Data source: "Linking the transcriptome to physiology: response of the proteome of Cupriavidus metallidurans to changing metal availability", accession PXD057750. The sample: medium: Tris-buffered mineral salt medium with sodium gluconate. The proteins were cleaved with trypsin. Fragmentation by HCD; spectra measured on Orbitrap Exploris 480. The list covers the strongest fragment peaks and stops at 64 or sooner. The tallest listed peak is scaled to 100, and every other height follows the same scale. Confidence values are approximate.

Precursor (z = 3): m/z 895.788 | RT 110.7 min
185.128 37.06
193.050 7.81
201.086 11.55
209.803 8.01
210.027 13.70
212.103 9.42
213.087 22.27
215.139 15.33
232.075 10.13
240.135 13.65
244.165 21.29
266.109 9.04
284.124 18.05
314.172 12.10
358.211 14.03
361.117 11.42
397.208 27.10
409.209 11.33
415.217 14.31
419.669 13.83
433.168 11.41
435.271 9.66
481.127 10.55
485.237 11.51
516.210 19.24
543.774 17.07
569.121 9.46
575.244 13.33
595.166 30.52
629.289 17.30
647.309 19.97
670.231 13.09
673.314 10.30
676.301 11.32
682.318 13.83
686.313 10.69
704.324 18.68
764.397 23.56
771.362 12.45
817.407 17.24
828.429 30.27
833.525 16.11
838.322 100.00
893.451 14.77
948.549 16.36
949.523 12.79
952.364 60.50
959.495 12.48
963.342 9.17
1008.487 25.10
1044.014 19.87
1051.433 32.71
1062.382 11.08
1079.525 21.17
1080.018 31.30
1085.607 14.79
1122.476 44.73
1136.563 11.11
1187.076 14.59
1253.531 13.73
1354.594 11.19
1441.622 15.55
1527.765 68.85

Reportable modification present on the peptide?
Yes. Modification list: carbamidomethylation on C8 and carbamidomethylation on C13.

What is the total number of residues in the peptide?
Peptide length = 24 residues.

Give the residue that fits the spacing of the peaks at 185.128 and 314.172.
Here the gap is 129.044, a match for glutamate (E) with its residue mass of 129.043.

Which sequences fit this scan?
LAETLAAC(cam)AEKPC(cam)NAHDIVSVIFR (secure, 99%)

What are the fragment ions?
1527.77 [y13+], 185.13 [b2+], 1080.02 [y19++ M+1], 828.43 [y14++], 397.21 [b4-H2O+], 1008.49 [y17++], 764.40 [y13++], 1079.53 [y19++], 1044.01 [y18++], 948.55 [y8+], 833.53 [y7+], 1085.61 [y9+], 415.22 [b4+], 314.17 [b3+], 361.12 [internal C(cam)AE], 435.27 [y3+]

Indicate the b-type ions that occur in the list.
b2, b3 and b4.